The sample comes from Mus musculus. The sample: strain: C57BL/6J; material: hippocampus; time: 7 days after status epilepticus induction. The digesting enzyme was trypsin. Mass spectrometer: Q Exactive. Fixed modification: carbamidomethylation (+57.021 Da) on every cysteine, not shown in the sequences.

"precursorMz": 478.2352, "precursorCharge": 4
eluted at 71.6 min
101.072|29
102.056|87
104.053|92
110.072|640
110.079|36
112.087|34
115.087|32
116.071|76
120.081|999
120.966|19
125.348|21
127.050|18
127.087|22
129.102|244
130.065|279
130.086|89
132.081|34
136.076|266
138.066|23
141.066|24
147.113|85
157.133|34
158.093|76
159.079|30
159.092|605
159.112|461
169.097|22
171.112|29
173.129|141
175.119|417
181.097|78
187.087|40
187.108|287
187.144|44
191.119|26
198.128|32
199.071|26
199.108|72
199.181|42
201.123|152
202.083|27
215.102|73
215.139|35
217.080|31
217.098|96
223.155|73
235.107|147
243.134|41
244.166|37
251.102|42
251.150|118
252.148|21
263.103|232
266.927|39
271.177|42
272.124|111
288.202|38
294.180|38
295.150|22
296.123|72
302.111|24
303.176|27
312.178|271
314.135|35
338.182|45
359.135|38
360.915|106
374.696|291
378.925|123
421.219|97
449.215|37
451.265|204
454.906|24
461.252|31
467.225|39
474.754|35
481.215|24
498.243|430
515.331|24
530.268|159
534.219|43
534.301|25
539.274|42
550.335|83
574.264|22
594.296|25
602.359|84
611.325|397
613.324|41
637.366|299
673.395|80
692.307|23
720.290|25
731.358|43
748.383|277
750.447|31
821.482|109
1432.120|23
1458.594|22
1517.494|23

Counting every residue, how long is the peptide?
The peptide is 16 residues long.

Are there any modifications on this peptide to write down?
No, none.

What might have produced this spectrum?
#1 FDVGDWLESIHLGEHR: 0.99

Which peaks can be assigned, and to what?
120.081,Imm-F
110.072,Imm-H
159.092,Imm-W
498.243,y4
175.119,y1
611.325,y5
374.696,y6^2+
187.108,int(DV-CO)
748.383,y6
312.178,y2
263.103,b2
451.265,int(SIHL)
530.268,y9-H2O^2+
201.123,int(SI)
235.107,a2
173.129,int(SI-CO)
251.150,int(IH)
272.124,int(DVG)
102.056,Imm-E
158.093,y1-NH3
223.155,int(IH-CO)
215.102,int(DV)
338.182,int(SIH)
731.358,y6-NH3
534.219,b5
539.274,y9^2+
243.134,int(LE)
467.225,int(ESIH)
359.135,int(GDW)
215.139,int(LE-CO)
474.754,y8^2+
112.087,Imm-R-NH3
217.080,int(ES)
171.112,int(LG)
199.071,int(ES-H2O)
594.296,y5-NH3
302.111,int(DW)
481.215,y4-NH3
295.150,y2-NH3

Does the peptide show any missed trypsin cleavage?
It has none.

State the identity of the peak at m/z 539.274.
Peak m/z 539.274 -> y9^2+: the last 9 residues (ESIHLGEHR), charge 2+.

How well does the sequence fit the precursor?
The calculated m/z equals 478.2352; accordingly, the error equals -0.1 ppm.

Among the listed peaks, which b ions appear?
b2 and b5.